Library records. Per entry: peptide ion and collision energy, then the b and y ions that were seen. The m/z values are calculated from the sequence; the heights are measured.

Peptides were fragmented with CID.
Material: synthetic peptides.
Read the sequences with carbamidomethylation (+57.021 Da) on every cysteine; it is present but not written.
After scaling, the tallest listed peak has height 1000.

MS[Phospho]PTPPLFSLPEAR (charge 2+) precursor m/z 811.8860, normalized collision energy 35
  246.156   50 <y2>
  299.046   60 <b2>
  410.222   10 <y7^2>
  466.764   20 <y8^2>
  472.251   290 <y4>
  497.147   60 <b4>
  515.290   30 <y9^2>
  563.816   1000 <y10^2>
  585.336   110 <y5>
  594.199   20 <b5>
  614.340   30 <y11^2>
  662.867   250 <y12^2>
  672.367   260 <y6>
  691.252   70 <b6>
  746.366   100 <y13^2>
  804.336   20 <b7>
  819.436   180 <y7>
  932.520   30 <y8>
  951.405   50 <b8>
  1029.573   90 <y9>
  1038.437   40 <b9>
  1126.625   840 <y10>
  1151.521   20 <b10>
  1227.673   40 <y11>
  1324.726   50 <y12>
  1377.616   40 <b12>
  1448.653   20 <b13>

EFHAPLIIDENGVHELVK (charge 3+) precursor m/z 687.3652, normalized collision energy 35
  246.181   20 <y2>
  313.187   20 <y5^2>
  359.265   60 <y3>
  362.721   10 <y6^2>
  391.232   30 <y7^2>
  414.177   60 <b3>
  448.253   50 <y8^2>
  485.214   80 <b4>
  488.308   70 <y4>
  512.775   80 <y9^2>
  518.777   10 <b9^2>
  570.288   50 <y10^2>
  583.298   10 <b10^2>
  625.367   140 <y5>
  626.830   110 <y11^2>
  695.351   20 <b6>
  724.435   30 <y6>
  781.457   100 <y7>
  786.894   30 <b14^2>
  788.441   1000 <y14^2>
  808.435   60 <b7>
  823.959   450 <y15^2>
  851.415   50 <b15^2>
  892.489   150 <y16^2>
  895.500   100 <y8>
  907.957   50 <b16^2>
  921.519   30 <b8>
  957.491   140 <b17^2>
  1024.542   40 <y9>
  1036.546   30 <b9>
  1139.569   90 <y10>
  1165.589   10 <b10>
  1252.653   40 <y11>

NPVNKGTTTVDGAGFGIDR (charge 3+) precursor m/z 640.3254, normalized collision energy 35
  212.103   28 <b2>
  290.146   83 <y2>
  304.164   14 <y5^2>
  311.171   111 <b3>
  368.193   28 <y7^2>
  396.704   42 <y8^2>
  403.230   97 <y3>
  406.717   28 <b8^2>
  425.214   69 <b4>
  454.217   56 <y9^2>
  457.241   83 <b9^2>
  460.251   597 <y4>
  503.751   83 <y10^2>
  506.775   292 <b10^2>
  553.309   56 <b5>
  554.275   56 <y11^2>
  564.288   667 <b11^2>
  592.799   181 <b12^2>
  604.799   42 <y12^2>
  607.320   389 <y5>
  610.331   222 <b6>
  628.318   458 <b13^2>
  655.323   14 <y13^2>
  656.828   56 <b14^2>
  664.341   1000 <y6>
  683.833   28 <y14^2>
  711.378   28 <b7>
  730.362   181 <b15^2>
  735.378   181 <y7>
  747.881   28 <y15^2>
  758.873   69 <b16^2>
  792.400   514 <y8>
  804.902   347 <y16^2>
  812.426   42 <b8>
  815.415   56 <b17^2>
  854.437   181 <y17^2>
  872.929   28 <b18^2>
  902.963   42 <y18^2>
  907.427   792 <y9>
  913.474   97 <b9>
  1006.495   97 <y10>
  1012.542   69 <b10>
  1107.543   14 <y11>
  1127.569   28 <b11>

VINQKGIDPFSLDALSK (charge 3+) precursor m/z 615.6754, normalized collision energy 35
  213.160   40 <b2>
  418.266   20 <y4>
  434.748   50 <b8^2>
  483.274   20 <b9^2>
  489.269   230 <y9^2>
  533.293   50 <y5>
  546.782   120 <y10^2>
  556.809   60 <b10^2>
  583.356   20 <b5>
  600.325   40 <b11^2>
  640.378   10 <b6>
  646.377   60 <y6>
  656.867   60 <b12^2>
  695.882   20 <y13^2>
  714.380   10 <b13^2>
  733.409   200 <y7>
  749.899   10 <b14^2>
  753.462   60 <b7>
  759.912   30 <y14^2>
  806.441   20 <b15^2>
  816.933   1000 <y15^2>
  868.489   160 <b8>
  873.475   60 <y16^2>
  880.477   30 <y8>
  977.530   80 <y9>
  1092.557   20 <y10>

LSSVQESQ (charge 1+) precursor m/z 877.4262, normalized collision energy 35
  288.155   33 <b3>
  363.151   65 <y3>
  387.224   33 <b4>
  491.210   522 <y4>
  515.282   337 <b5>
  590.278   163 <y5>
  644.325   674 <b6>
  677.310   446 <y6>
  731.357   1000 <b7>
  764.342   43 <y7>

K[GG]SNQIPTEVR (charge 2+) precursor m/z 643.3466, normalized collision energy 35
  274.187   90 <y2>
  330.177   40 <b2>
  403.230   30 <y3>
  444.220   40 <b3>
  504.278   30 <y4>
  506.757   20 <b8^2>
  522.278   10 <y9^2>
  556.291   10 <b9^2>
  572.279   50 <b4>
  601.330   1000 <y5>
  685.363   490 <b5>
  714.414   100 <y6>
  782.416   10 <b6>
  842.473   50 <y7>
  956.516   90 <y8>
  1012.506   60 <b8>
  1043.548   20 <y9>
  1111.574   40 <b9>